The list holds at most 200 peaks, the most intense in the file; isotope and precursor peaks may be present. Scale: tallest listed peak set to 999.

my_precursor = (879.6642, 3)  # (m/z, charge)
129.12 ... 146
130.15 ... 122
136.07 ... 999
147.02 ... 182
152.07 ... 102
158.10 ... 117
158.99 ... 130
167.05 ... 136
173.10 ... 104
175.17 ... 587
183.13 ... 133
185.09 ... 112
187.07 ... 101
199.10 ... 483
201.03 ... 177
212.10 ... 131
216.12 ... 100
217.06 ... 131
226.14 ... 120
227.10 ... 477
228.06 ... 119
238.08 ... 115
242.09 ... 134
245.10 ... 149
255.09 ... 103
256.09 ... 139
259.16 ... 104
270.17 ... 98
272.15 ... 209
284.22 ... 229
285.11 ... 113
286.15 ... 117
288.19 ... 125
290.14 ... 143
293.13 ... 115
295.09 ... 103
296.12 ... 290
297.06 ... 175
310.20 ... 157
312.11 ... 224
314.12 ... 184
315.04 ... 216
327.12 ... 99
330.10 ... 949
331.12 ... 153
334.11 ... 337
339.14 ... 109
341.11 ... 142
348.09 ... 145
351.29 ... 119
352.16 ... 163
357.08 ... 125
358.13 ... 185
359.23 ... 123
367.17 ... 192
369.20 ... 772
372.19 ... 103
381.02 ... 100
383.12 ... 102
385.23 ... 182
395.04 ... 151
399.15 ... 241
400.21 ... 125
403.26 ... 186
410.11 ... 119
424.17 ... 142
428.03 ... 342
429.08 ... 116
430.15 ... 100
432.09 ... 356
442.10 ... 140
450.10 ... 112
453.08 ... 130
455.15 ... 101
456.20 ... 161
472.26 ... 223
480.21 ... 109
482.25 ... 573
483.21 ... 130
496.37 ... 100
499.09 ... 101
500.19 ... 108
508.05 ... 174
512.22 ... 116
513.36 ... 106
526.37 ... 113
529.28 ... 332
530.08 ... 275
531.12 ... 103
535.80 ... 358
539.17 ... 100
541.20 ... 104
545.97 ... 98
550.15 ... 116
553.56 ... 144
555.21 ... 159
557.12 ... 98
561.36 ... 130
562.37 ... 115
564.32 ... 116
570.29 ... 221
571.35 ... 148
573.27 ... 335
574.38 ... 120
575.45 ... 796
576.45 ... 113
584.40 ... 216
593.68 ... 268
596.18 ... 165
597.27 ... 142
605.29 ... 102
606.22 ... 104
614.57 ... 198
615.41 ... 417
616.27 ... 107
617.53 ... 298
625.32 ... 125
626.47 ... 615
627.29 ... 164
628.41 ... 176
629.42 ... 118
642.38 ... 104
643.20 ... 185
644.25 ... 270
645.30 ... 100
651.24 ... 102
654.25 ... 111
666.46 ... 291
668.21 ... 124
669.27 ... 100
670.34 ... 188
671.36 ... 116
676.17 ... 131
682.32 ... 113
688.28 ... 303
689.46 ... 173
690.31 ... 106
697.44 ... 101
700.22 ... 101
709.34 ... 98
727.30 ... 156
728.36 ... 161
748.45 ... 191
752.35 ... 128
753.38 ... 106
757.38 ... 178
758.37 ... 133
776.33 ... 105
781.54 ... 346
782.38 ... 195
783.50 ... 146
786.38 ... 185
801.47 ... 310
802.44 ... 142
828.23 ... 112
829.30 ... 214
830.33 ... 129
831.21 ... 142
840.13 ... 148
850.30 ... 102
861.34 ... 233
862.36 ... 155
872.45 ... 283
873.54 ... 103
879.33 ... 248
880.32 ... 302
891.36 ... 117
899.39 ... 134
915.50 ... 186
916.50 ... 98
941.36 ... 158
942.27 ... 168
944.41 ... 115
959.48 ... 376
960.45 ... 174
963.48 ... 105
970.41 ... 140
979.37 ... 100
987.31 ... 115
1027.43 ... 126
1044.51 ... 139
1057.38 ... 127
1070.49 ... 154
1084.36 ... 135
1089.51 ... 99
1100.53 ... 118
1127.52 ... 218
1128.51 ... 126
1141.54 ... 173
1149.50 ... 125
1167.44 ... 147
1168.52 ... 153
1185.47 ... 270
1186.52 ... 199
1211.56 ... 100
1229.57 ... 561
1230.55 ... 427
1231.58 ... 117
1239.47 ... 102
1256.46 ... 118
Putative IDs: {"TGPGEDEDGEDT[Phospho]APESALDTS[Phospho]LDR": "toss-up", "T[Phospho]GPGEDEDGEDTAPESALDTS[Phospho]LDR": "toss-up"}
Too few site-determining ions to place the modification firmly.
Species: Mus musculus
Matched peaks (best match): 158.99 b(2), 175.17 y(1), 256.09 b(3), 290.14 y(2), 403.26 y(3), 442.10 b(5), 472.26 y(4)-H3PO4, 529.28 y(9) 2+ or a(6), 570.29 y(4), 573.27 y(5)-H3PO4, 574.38 y(5)-H3PO4 M+1, 642.38 b(12) 2+ or y(11) 2+, 688.28 y(6)-H3PO4, 689.46 y(6)-H3PO4 M+1, 786.38 y(6), 801.47 y(7)-H3PO4 or b(8), 872.45 y(8)-H3PO4, 873.54 y(8)-H3PO4 M+1, 899.39 y(7), 959.48 y(9)-H3PO4, 960.45 y(9)-H3PO4 M+1, 970.41 y(8), 987.31 b(10), 1057.38 y(9)

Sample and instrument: The specimen is from Mus musculus. Measurements were performed with Orbitrap Fusion Lumos as the instrument. MS2 resolution: low (0.5 m/z tolerance).